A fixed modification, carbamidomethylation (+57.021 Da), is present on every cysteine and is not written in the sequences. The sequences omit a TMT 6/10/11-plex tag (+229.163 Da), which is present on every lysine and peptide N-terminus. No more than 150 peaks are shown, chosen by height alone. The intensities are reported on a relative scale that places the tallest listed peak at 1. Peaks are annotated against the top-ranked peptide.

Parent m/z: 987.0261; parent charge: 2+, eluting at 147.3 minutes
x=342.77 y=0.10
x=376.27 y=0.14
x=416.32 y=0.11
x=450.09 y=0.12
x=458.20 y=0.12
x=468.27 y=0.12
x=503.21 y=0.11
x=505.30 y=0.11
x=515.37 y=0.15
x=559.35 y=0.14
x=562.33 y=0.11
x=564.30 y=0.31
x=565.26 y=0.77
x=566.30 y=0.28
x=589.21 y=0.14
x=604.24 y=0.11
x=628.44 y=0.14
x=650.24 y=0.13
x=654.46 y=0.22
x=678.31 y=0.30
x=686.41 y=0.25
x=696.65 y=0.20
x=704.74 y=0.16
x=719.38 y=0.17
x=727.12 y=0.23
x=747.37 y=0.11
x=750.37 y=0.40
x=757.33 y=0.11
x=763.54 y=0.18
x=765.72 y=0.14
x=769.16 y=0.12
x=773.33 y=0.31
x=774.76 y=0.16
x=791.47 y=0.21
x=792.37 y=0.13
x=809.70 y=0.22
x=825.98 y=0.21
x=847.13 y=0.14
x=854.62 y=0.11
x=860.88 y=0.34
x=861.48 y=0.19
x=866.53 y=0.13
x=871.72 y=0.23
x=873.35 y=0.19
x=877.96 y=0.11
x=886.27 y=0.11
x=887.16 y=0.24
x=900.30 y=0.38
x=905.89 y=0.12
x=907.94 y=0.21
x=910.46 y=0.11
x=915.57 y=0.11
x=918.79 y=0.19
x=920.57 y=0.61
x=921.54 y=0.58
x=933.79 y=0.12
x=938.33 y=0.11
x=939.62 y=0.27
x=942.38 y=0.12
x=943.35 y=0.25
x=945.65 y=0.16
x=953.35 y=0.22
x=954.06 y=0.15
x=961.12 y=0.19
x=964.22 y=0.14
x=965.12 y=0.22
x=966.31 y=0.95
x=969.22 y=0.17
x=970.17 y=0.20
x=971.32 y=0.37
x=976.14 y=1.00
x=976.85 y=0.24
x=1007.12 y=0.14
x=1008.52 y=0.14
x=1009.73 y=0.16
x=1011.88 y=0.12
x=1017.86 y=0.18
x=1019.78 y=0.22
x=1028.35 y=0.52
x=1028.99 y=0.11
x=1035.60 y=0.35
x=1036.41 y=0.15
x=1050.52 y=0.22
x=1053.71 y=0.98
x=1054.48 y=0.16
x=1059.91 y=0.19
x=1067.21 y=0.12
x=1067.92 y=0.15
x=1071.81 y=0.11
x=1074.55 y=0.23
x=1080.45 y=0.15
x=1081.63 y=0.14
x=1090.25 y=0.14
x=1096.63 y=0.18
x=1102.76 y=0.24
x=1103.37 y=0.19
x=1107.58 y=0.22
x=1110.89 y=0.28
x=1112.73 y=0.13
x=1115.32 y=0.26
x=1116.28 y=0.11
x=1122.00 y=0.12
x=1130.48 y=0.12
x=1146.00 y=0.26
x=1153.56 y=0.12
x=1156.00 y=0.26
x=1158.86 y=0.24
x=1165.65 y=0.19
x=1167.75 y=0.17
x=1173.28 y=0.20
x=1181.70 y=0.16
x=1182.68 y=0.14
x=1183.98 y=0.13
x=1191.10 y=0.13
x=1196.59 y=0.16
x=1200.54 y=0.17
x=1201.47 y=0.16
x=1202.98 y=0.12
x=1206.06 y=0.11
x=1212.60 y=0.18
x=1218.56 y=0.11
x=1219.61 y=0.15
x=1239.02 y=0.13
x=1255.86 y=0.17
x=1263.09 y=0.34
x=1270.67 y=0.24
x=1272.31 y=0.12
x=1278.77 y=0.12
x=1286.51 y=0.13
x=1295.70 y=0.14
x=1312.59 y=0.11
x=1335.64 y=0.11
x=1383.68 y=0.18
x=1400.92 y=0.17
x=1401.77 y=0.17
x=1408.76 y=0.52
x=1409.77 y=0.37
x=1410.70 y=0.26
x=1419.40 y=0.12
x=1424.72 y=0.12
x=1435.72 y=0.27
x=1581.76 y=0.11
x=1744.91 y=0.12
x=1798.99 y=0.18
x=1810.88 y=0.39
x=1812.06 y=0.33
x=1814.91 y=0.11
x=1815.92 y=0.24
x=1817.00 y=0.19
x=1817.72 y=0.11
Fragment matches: 1053.71 b7, 565.26 b3, 920.57 y5, 1408.76 y9, 1409.77 y9 isotope, 1035.60 y6, 773.33 y4, 678.31 b4, 566.30 b3 isotope, 686.41 y3, 791.47 b5, 763.54 a5, 1200.54 b8, 1201.47 b8 isotope, 1036.41 y6 isotope, 376.27 y1, 1295.70 y8, 792.37 b5 isotope, 450.09 b2, 505.30 y2-H2O
Sequences that fit: {"YGDIIFDFSYFK": "confident, 99%"}
Molecular formula: C92[13C]8H139N15[15N]2O24; Error: -0.6 ppm; Share of listed intensity explained: 20%; Protein match: WASH complex subunit 5 (WASHC5, Q12768); Species: Homo sapiens; Precursor neutral mass: 1972.038 Da; Residues the ladder does not order: Y1-G2, Y10-F11

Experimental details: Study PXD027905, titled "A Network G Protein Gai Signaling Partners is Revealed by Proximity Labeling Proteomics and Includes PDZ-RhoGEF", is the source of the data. organism=Homo sapiens. The study used BioID2 proximity labeling in intact cells to find proteins that selectively interact with the GTP-bound (active) form of Gαi1. Biotinylated proteins from cells expressing BioID2-tagged Gαi1 constructs, including a constitutively active mutant, were compared by TMT 10-plex quantitative proteomics. All conditions are multiplexed in one pooled, fractionated sample. The digesting enzyme was trypsin. Fragmentation by CID; spectra measured on Orbitrap Fusion. Low-resolution MS/MS; allow 0.5 m/z on fragment masses.